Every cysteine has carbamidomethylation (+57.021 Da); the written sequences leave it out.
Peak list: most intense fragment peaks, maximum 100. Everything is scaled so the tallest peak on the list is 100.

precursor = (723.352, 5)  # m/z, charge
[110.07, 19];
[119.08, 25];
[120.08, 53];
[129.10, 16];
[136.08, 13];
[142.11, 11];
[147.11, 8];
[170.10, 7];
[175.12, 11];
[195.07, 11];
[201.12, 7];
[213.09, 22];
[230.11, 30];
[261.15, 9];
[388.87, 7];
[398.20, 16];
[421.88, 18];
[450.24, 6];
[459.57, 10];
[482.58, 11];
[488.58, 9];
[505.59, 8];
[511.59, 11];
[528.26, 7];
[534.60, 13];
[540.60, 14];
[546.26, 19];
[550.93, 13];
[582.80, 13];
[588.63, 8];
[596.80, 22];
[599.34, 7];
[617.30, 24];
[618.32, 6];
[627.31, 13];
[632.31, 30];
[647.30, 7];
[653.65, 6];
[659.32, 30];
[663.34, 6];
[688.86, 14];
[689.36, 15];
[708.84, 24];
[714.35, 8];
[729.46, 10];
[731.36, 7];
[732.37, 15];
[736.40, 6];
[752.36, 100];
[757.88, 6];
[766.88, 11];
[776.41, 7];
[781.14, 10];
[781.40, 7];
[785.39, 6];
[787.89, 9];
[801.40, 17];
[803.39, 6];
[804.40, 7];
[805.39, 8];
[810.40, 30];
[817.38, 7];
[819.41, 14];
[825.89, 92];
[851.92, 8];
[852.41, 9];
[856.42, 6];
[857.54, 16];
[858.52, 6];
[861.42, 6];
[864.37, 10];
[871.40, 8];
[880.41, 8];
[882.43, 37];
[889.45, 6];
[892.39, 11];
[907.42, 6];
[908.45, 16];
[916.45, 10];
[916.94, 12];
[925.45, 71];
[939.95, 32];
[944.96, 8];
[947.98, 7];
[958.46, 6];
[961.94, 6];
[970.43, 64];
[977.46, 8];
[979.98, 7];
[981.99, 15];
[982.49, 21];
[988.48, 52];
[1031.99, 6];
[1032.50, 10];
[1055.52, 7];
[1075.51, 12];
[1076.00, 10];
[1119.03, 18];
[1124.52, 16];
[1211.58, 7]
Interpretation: ERSLLHGDFHALSSSPDLFSYIRHWDQNER
Est. probability: 0.99
Elemental formula: C160H234N48O49 | Matched intensity: 64% | Protein: Amino acid transporter heavy chain SLC3A2 (Slc3a2, P10852) | Position in protein: 426-455 | Precursor neutral mass: 3611.724 Da | Stretches of unproven order: E1-L5, G7-D8, I22-D26, Q27-E29
Interpreted peaks:
110.07	imm. H
120.08	imm. F
136.08	imm. Y
175.12	y1
201.12	SL internal
213.09	PD internal
398.20	b10+++
421.88	b11+++
459.57	b12+++
488.58	b13+++
528.26	b9++
546.26	y4
550.93	y12+++
588.63	y13+++
596.80	b10++
599.34	b5
617.30	b17+++
627.31	y9++
632.31	b11++
659.32	y15+++
688.86	b12++
689.36	b12++ isotope
708.84	y10++
732.37	b13++
736.40	b6
752.36	y11++
766.88	b14-H2O++
776.41	b7-NH3
810.40	b15-H2O++
817.38	y12-NH3++
819.41	b15++
825.89	y12++
882.43	y13++
908.45	b8
916.45	b17-H2O++
916.94	b17-NH3++
925.45	b17++
939.95	y14++
981.99	b18++
982.49	b18++ isotope
988.48	y15++
1031.99	y16++
1032.50	y16++ isotope
1055.52	b9
1075.51	y17++
1119.03	y18++

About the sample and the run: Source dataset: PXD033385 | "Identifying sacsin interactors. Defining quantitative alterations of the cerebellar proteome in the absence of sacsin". The study's record names Homo sapiens and Mus musculus. Conditions of this sample: strain: C57BL/6; material: cerebellum; genotype: wild type; extract: whole tissue lysate (8 M urea); method: Orbitrap Exploris 480. The digestion used trypsin. How were the ions fragmented? By HCD.